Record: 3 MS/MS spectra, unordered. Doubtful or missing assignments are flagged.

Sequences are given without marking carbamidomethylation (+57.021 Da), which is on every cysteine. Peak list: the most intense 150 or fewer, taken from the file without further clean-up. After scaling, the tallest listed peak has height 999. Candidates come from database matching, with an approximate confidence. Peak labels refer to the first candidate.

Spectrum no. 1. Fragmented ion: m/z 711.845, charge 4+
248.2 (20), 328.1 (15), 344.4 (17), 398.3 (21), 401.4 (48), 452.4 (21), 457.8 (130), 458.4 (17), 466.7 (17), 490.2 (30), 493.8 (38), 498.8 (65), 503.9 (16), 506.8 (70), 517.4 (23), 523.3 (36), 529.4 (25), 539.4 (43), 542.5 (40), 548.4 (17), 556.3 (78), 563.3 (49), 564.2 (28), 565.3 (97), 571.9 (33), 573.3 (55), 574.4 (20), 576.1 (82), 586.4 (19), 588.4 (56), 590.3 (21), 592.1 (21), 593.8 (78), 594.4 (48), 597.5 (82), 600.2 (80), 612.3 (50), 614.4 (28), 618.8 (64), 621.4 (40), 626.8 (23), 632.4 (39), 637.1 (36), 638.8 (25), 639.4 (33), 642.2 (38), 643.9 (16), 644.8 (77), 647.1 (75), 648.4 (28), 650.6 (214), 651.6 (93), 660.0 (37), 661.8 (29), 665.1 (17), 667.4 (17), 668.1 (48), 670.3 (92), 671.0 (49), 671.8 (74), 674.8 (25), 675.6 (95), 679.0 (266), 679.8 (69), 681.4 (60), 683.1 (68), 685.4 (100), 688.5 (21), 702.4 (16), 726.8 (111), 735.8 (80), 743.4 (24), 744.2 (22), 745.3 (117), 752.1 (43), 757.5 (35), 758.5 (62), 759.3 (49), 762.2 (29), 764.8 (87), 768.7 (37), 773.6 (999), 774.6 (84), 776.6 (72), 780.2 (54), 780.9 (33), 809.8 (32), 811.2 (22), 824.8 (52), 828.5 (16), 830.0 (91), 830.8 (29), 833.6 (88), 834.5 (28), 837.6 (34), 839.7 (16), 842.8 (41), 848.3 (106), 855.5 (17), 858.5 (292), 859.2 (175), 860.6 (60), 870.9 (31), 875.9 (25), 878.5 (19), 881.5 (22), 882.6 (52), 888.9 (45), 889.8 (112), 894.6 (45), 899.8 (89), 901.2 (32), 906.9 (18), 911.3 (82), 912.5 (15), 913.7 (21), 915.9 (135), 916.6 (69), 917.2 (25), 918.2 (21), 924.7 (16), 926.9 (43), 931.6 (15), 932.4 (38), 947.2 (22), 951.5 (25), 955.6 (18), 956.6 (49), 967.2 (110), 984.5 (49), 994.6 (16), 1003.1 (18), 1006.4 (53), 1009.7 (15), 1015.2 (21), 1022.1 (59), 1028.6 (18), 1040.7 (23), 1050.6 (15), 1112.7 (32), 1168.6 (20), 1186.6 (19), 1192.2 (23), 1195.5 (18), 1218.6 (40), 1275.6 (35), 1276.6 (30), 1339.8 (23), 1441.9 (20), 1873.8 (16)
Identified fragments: 773.6 y14²⁺, 858.5 y16²⁺, 679.0 b12²⁺, 650.6 b11²⁺, 915.9 y17²⁺, 745.3 y13²⁺, 726.8 b13-NH3²⁺ or b13-H2O²⁺, 565.3 b9²⁺, 670.3 b5, 830.0 y15²⁺, 764.8 y14-H2O²⁺ or y14-NH3²⁺, 860.6 b15²⁺, 588.4 y5, 573.3 b4, 517.4 y4, 688.5 y12²⁺, 574.4 b4 M+1
Putative peptide: N(deam)WRDPDQTDGLGLSYLSSHIANVER, probability 75%; else NWR(cit)DPDQTDGLGLSYLSSHIANVER, probability 10%

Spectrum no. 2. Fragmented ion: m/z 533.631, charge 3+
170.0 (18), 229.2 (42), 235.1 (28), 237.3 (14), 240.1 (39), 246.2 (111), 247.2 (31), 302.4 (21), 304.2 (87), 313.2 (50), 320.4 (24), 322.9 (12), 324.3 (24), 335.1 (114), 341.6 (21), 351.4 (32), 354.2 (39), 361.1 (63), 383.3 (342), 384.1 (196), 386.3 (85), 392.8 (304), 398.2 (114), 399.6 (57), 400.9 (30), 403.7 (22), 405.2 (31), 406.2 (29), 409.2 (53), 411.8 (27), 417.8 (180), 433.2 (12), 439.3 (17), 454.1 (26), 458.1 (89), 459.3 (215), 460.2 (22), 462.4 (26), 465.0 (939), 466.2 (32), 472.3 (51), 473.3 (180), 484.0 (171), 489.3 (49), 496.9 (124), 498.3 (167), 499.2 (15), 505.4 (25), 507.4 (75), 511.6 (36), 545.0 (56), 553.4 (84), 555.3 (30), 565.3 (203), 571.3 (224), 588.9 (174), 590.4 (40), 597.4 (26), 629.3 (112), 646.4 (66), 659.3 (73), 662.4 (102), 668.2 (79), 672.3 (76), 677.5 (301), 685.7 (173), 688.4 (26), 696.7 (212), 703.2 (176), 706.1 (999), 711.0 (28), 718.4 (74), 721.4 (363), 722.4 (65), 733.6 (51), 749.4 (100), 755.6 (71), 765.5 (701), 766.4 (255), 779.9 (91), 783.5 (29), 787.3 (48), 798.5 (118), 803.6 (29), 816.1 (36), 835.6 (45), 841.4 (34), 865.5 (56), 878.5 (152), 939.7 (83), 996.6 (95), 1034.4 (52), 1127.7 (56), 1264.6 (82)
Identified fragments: -
Putative peptide: unidentified

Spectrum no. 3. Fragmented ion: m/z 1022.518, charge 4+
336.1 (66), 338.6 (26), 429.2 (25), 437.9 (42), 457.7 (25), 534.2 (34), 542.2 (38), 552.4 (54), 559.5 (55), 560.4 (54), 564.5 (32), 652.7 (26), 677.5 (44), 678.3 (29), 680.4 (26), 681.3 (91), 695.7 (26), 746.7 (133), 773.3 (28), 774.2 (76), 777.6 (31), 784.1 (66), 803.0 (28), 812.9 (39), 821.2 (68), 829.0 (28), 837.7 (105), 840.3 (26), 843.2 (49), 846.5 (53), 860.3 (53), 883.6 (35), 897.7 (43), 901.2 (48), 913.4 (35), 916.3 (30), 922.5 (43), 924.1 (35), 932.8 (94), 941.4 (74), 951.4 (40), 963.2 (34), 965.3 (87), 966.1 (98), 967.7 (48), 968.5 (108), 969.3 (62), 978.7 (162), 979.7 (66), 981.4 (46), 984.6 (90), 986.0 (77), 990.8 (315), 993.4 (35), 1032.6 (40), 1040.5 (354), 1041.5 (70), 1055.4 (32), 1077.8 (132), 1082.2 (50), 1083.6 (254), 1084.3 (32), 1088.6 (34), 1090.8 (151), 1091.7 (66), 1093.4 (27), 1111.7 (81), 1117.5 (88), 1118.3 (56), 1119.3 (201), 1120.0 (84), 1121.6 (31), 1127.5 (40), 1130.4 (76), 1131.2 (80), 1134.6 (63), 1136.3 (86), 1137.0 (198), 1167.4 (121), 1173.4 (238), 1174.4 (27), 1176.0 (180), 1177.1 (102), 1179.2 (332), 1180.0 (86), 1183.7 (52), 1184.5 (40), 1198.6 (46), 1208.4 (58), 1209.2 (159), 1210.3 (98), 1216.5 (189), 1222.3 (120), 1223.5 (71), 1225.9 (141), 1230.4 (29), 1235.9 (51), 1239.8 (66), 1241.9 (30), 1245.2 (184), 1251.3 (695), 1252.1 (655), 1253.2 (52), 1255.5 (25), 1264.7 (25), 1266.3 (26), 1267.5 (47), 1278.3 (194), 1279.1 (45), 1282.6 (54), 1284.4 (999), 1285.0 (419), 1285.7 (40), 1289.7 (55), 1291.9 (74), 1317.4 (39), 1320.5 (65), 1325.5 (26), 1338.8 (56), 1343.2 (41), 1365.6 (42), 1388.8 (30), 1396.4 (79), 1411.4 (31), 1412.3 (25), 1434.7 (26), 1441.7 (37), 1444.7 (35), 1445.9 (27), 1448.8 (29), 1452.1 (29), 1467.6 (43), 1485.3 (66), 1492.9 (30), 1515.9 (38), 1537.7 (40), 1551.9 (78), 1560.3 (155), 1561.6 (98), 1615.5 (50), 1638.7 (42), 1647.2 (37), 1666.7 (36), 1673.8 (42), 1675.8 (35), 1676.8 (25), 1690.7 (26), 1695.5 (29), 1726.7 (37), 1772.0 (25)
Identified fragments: 1284.4 y37³⁺, 1251.3 y36³⁺, 1040.5 y30³⁺, 1179.2 y34³⁺, 1083.6 y31³⁺, 1119.3 y22²⁺, 1216.5 y24-H2O²⁺ or y35-H2O³⁺, 1176.0 y23²⁺, 978.7 y19²⁺, 1560.3 y30²⁺, 1225.9 y24²⁺, 746.7 y22³⁺ or b14-H2O²⁺, 1167.4 y23-H2O²⁺, 1222.3 y35³⁺, 968.5 b9, 681.3 b6, 1117.5 y32³⁺, 965.3 y28³⁺, 1136.3 y33³⁺, 336.1 b3, 969.3 b9 M+1, 552.4 b5
Putative peptide: VHVSEEGTEPEAMLQVLGPKPALPAGTEDTAKEDAAN(deam)RK, probability 45%; else VHVSEEGTEPEAMLQVLGPKPALPAGTEDTAKEDAANRK at M+1, probability 20%; else VHVSEEGTEPEAMLQVLGPKPALPAGTEDTAKEDAANR(cit)K, probability 5%

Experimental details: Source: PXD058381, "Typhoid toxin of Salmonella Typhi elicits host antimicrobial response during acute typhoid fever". Sample species: Homo sapiens. Protein digestion was performed with trypsin. Fragmentation was carried out by CID, with LTQ Orbitrap Elite as the instrument. Fragment masses are of low resolution, good to about 0.5 m/z.